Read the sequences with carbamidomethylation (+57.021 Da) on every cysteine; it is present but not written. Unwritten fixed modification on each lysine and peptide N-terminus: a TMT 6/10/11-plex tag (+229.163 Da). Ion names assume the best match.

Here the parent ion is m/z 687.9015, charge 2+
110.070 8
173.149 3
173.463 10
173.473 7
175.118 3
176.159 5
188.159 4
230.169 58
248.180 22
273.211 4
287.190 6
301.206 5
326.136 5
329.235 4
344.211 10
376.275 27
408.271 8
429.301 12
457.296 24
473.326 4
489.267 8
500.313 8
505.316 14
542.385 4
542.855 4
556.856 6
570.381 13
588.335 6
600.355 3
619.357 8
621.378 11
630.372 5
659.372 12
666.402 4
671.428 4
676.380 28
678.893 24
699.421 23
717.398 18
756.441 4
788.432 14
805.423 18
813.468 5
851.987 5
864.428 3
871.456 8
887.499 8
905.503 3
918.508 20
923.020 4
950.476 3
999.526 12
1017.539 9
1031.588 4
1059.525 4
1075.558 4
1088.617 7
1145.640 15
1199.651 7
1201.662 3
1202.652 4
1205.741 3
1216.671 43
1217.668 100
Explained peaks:
mz,ion
230.169,whole tag
287.190,b1
344.211,b2
376.275,y1
429.301,a3
457.296,b3
505.316,y2
542.385,a4
570.381,b4
619.357,y4
671.428,a5
676.380,y5
678.893,precursor-H2O(2+)
699.421,b5
756.441,b6
805.423,y6
813.468,b7
918.508,y7
999.526,b9
1031.588,y8
1088.617,y9
Putative IDs:
1. GGIIEGGGEK | 99%
Mods: only the fixed ones
Chemical formula: C54[13C]8H105N13[15N]2O19
Monoisotopic mass: 1373.7920 Da
Mass error: -2.6 ppm
Share of listed intensity explained: 44%
Backbone bonds with an ion: 9 of 9
Protein: TAP42-like protein (CTHT_0032550, G0S579)
Likely also present: AGMVAPDEK (2+), giving b3 489.267, b4 588.335, b5 659.372, y4 717.398, y5 788.432, b7 871.456, y6 887.499, y8 1075.558

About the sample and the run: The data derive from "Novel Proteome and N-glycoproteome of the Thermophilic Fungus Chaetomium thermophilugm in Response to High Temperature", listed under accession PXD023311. Biological source: Thermochaetoides thermophila. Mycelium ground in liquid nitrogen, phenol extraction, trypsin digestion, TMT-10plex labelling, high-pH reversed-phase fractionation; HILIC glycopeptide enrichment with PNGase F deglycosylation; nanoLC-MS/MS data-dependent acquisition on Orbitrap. Sample conditions: strain: CGMCC 3.17990; material: mycelium; medium: CCM medium; time: 3 days growth; temperature: 30, 50 and 55 °C mixed in one TMT set; fraction: 11. Cleaved with trypsin. Fragmentation: HCD; instrument: Q Exactive Plus.